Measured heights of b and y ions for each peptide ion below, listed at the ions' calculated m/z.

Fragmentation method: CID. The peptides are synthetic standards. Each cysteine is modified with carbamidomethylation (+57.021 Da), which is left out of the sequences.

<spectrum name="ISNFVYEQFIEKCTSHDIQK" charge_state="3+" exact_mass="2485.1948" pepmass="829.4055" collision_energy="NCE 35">
<x>252.1448 275.1714 315.1663 320.6743 364.1903 388.2554 462.2347 494.7295 503.2824 558.7770 561.3031 623.2982 640.3413 724.3665 727.3734 753.3745 817.4037 853.4091 880.4216 881.9250 923.9376 963.4567 981.4677 988.4517 992.4671 1012.9910 1049.9806 1086.5251 1106.5226 1116.5466 1128.5360 1143.5466 1170.5519 1187.0626 1241.6201 1245.5892 1358.6732 1370.6627 1658.7883 1846.8680</x>
<height>1 1 4 1 1 4 4 2 2 2 5 3 2 9 5 5 10 1 1 8 1 100 2 4 3 98 2 32 3 1 4 36 13 31 1 1 1 1 1 1</height>
<ion>"y4^2+" "y2" "b3" "y5^2+" "y6^2+" "y3" "b4" "y8^2+" "y4" "y9^2+" "b5" "y10^2+" "y5" "b6" "y6" "y12^2+" "y13^2+" "b7" "b14^2+" "y14^2+" "b15^2+" "y15^2+" "b8" "y8" "b16^2+" "y16^2+" "b17^2+" "y17^2+" "b18^2+" "y9" "b9" "y18^2+" "b19^2+" "y19^2+" "b10" "y10" "y11" "b11" "b13" "b15"</ion>
</spectrum>

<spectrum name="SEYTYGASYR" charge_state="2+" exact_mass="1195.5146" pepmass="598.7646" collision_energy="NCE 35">
<x>175.1190 217.0819 338.1823 358.6718 380.1452 409.1956 425.2143 481.1929 490.7273 496.2514 553.2729 555.2485 644.2562 701.2777 716.3362 772.3148 817.3839 859.3469 980.4472 1022.4102 1109.4899</x>
<height>1 23 10 1 17 1 32 32 34 16 100 2 18 6 67 14 58 5 77 1 1</height>
<ion>"y1" "b2" "y2" "y6^2+" "b3" "y7^2+" "y3" "b4" "y8^2+" "y4" "y5" "y9^2+" "b5" "b6" "y6" "b7" "y7" "b8" "y8" "b9" "y9"</ion>
</spectrum>

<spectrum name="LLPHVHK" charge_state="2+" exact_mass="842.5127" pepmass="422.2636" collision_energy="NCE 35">
<x>147.1128 227.1754 231.1472 260.6532 280.6814 284.1717 309.1795 324.2282 349.2108 365.7216 383.2401 461.2871 520.2991 560.3555 617.3518 697.4144 730.4359</x>
<height>4 26 1 1 1 3 86 1 1 5 5 2 4 4 100 6 1</height>
<ion>"y1" "b2" "b4^2+" "y4^2+" "b5^2+" "y2" "y5^2+" "b3" "b6^2+" "y6^2+" "y3" "b4" "y4" "b5" "y5" "b6" "y6"</ion>
</spectrum>

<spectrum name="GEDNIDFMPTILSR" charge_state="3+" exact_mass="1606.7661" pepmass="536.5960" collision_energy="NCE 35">
<x>175.1190 187.0713 188.1212 262.1510 295.1870 302.0983 343.7134 375.2350 409.2336 416.1412 482.7679 488.3191 529.2253 540.2813 589.3668 596.8234 644.2522 653.8448 686.4196 711.3583 775.8796 791.3206 817.4600 922.3611 964.5284 1079.5554 1120.4615 1233.5457 1346.6296</x>
<height>4 8 1 2 1 4 100 25 17 7 7 15 29 1 7 3 19 4 50 20 2 32 1 33 1 1 1 1 1</height>
<ion>"y1" "b2" "y3^2+" "y2" "y5^2+" "b3" "y6^2+" "y3" "y7^2+" "b4" "y8^2+" "y4" "b5" "y9^2+" "y5" "y10^2+" "b6" "y11^2+" "y6" "y12^2+" "y13^2+" "b7" "y7" "b8" "y8" "y9" "b10" "b11" "b12"</ion>
</spectrum>

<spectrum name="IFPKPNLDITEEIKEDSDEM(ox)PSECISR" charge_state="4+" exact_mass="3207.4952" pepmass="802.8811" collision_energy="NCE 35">
<x>261.1598 262.1510 268.1365 292.1837 349.2052 358.2125 375.2350 376.1738 424.7002 463.2607 486.3075 498.2179 519.8027 535.2657 546.9749 562.7392 570.3266 583.3602 604.5977 620.2526 628.3314 634.8479 647.6119 657.3421 663.7687 664.3083 690.6261 695.6844 699.3692 721.2821 724.3087 751.3403 755.9112 785.8034 787.7104 810.4872 819.9587 820.0613 838.0403 848.3931 876.0547 884.4800 892.0862 906.3929 908.4056 925.5142 941.9935 945.4297 970.9142 983.4548 985.5095 995.4285 1012.1351 1032.4777 1038.5983 1043.0229 1085.9594 1107.5443 1124.4711 1139.6459 1142.5015 1181.0620 1200.0149 1229.5884 1239.4980 1256.5569 1268.6885 1313.5784 1326.5300 1397.7311 1426.1522 1441.5570 1510.8152</x>
<height>1 3 1 1 1 2 5 1 54 1 3 18 3 9 1 4 7 1 2 3 2 6 1 5 2 11 4 5 16 5 6 14 25 36 83 1 11 11 1 100 5 7 3 5 4 5 22 4 6 57 20 9 5 5 7 17 8 50 3 6 1 80 1 1 1 1 2 3 1 1 1 1 1</height>
<ion>"b2" "y2" "y4^2+" "b5^2+" "b6^2+" "b3" "y3" "y6^2+" "y7^2+" "b8^2+" "b4" "y8^2+" "b9^2+" "y4" "b14^3+" "y9^2+" "b10^2+" "b5" "y15^3+" "y10^2+" "b16^3+" "b11^2+" "y16^3+" "b17^3+" "y11^2+" "y5" "y17^3+" "b18^3+" "b12^2+" "y12^2+" "y18^3+" "y6" "b13^2+" "y13^2+" "b20^3+" "b7" "b14^2+" "b21^3+" "y21^3+" "y7" "y22^3+" "b15^2+" "b23^3+" "y15^2+" "y23^3+" "b8" "b16^2+" "b24^3+" "y16^2+" "y25^3+" "b17^2+" "y8" "b26^3+" "y26^3+" "b9" "b18^2+" "y18^2+" "b19^2+" "y9" "b10" "y19^2+" "b20^2+" "y20^2+" "b21^2+" "y10" "y21^2+" "b11" "y22^2+" "y11" "b12" "y24^2+" "y12" "b13"</ion>
</spectrum>

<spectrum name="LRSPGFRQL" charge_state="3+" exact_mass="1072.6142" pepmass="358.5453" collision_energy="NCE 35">
<x>132.1019 179.1159 208.6344 256.1530 260.1605 270.1924 282.1686 329.6872 357.2245 359.2057 402.7218 407.7378 416.2616 454.2773 471.7670 480.7723 511.2987 563.3300 620.3515 658.3671 717.4042</x>
<height>7 1 1 50 1 6 22 33 1 1 8 8 33 1 100 12 19 25 9 1 1</height>
<ion>"y1" "b3^2+" "y3^2+" "b5^2+" "y2" "b2" "y4^2+" "b6^2+" "b3" "y6^2+" "y7^2+" "b7^2+" "y3" "b4" "b8^2+" "y8^2+" "b5" "y4" "y5" "b6" "y6"</ion>
</spectrum>

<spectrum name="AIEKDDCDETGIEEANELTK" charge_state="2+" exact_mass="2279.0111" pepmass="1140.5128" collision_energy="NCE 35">
<x>361.2445 442.2660 490.2871 552.2826 557.2930 589.2375 604.3301 667.3277 672.3199 674.2903 675.3672 803.3329 804.4098 832.3505 862.3700 919.8835 933.4524 947.3775 960.3942 983.9310 1016.9362 1046.5364 1048.4523 1076.4200 1103.5579 1177.4678 1204.6056 1234.4893 1333.6482 1347.5732 1448.6750 1476.6158 1605.6584 1608.7058 1676.6956 1723.7327 1790.7385 1838.7596 1919.7811 1966.8546</x>
<height>6 3 7 1 17 1 17 1 31 4 30 3 41 11 2 3 77 67 12 77 4 19 52 26 65 17 59 9 100 42 25 23 17 40 10 26 6 27 7 2</height>
<ion>"y3" "b4" "y4" "y10^2+" "b5" "b10^2+" "y5" "y12^2+" "b6" "b12^2+" "y6" "b14^2+" "y7" "b7" "y15^2+" "y16^2+" "y8" "b8" "b17^2+" "y17^2+" "b18^2+" "y9" "y18^2+" "b9" "y10" "b10" "y11" "b11" "y12" "b12" "y13" "b13" "b14" "y14" "b15" "y15" "b16" "y16" "b17" "y17"</ion>
</spectrum>

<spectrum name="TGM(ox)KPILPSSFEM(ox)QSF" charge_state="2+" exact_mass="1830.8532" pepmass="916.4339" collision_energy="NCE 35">
<x>306.1118 381.1768 434.2068 471.2599 528.2123 531.2595 588.3101 644.3436 652.8314 657.2549 726.3491 757.4277 763.8816 790.3784 804.3232 833.8944 837.3993 854.4804 865.9100 891.3553 941.5125 978.3873 1028.5444 1075.4401 1175.6129 1188.5242 1301.6083 1304.6555 1398.6610 1451.6909 1526.7560 1579.7495 1666.7815 1730.8129</x>
<height>1 1 2 4 5 1 3 17 2 5 5 100 7 16 11 30 10 12 5 8 6 2 6 92 9 25 2 11 9 6 3 1 1 1</height>
<ion>"b3" "y3" "b4" "b9^2+" "y4" "b5" "b11^2+" "b6" "b12^2+" "y5" "b13^2+" "b7" "y13^2+" "b14^2+" "y6" "b15^2+" "y14^2+" "b8" "y15^2+" "y7" "b9" "y8" "b10" "y9" "b11" "y10" "y11" "b12" "y12" "b13" "y13" "b14" "b15" "y15"</ion>
</spectrum>

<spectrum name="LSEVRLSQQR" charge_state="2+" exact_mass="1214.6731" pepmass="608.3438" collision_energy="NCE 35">
<x>175.1190 201.1234 303.1775 316.1797 330.1660 393.2294 394.2303 429.2344 431.2361 443.7645 457.2587 508.2858 518.2681 521.2880 551.8018 585.3355 631.3522 698.4196 785.4516 787.4533 886.5217 913.5101 1015.5643 1041.5687 1102.5963</x>
<height>2 1 2 1 2 1 1 1 3 100 1 3 13 1 4 13 19 3 5 1 1 8 1 14 1</height>
<ion>"y1" "b2" "y2" "y5^2+" "b3" "b7^2+" "y6^2+" "b4" "y3" "y7^2+" "b8^2+" "y8^2+" "y4" "b9^2+" "y9^2+" "b5" "y5" "b6" "b7" "y6" "y7" "b8" "y8" "b9" "y9"</ion>
</spectrum>

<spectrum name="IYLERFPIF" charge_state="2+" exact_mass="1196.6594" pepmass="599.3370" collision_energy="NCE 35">
<x>277.1547 279.1703 338.1949 340.2000 376.2231 390.2387 460.2554 461.2633 516.7975 519.2813 523.2915 675.3824 679.3926 808.4352 822.4509 919.5036 921.5193 1032.5876 1084.5826</x>
<height>17 5 2 2 19 5 41 12 100 10 14 11 18 18 28 5 67 20 3</height>
<ion>"b2" "y2" "b5^2+" "y5^2+" "y3" "b3" "b7^2+" "y7^2+" "b8^2+" "b4" "y4" "b5" "y5" "y6" "b6" "b7" "y7" "b8" "y8"</ion>
</spectrum>

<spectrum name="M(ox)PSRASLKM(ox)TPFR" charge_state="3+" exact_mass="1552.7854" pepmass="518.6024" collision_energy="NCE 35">
<x>161.5973 175.1190 210.1237 244.6179 245.0954 260.6476 280.1365 322.1874 323.6525 332.1275 334.1653 398.2127 419.2401 444.2420 488.2286 520.2878 559.2657 568.2836 616.8099 646.2977 655.3559 667.3232 690.3441 703.8823 759.3818 795.4182 887.4767 908.5023 995.5342 1034.5122 1066.5714 1135.5598 1232.6125</x>
<height>1 9 2 1 5 3 1 4 4 2 5 20 49 20 27 6 11 11 7 24 22 100 9 54 57 10 27 2 1 1 1 1 1</height>
<ion>"y2^2+" "y1" "y3^2+" "b4^2+" "b2" "y4^2+" "b5^2+" "y2" "b6^2+" "b3" "y5^2+" "y6^2+" "y3" "b8^2+" "b4" "y4" "b5" "b10^2+" "b11^2+" "b6" "y11^2+" "y5" "b12^2+" "y12^2+" "b7" "y6" "b8" "y7" "y8" "b9" "y9" "b10" "b11"</ion>
</spectrum>

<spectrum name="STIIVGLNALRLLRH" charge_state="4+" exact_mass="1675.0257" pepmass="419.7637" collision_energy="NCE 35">
<x>142.4255 156.0768 180.1202 189.0870 213.1346 232.1539 269.8486 293.5276 302.1711 331.5419 369.2366 388.2438 404.2692 425.2619 439.7878 458.9612 496.8092 507.6594 514.3235 530.3385 538.3460 553.3513 571.3450 581.8620 626.3928 631.3962 684.4291 687.9382 760.9854 795.0041 798.4720</x>
<height>1 2 1 4 1 1 1 1 3 11 10 9 11 1 11 9 100 4 3 3 1 7 5 12 1 14 1 1 1 1 1</height>
<ion>"y3^3+" "y1" "y4^3+" "b2" "y3^2+" "y5^3+" "y6^3+" "y7^3+" "b3" "y8^3+" "y9^3+" "y10^3+" "y6^2+" "y3" "y7^2+" "y12^3+" "y8^2+" "b14^3+" "b5" "y14^3+" "y4" "y9^2+" "b6" "y10^2+" "b12^2+" "y11^2+" "b7" "y12^2+" "b14^2+" "y14^2+" "b8"</ion>
</spectrum>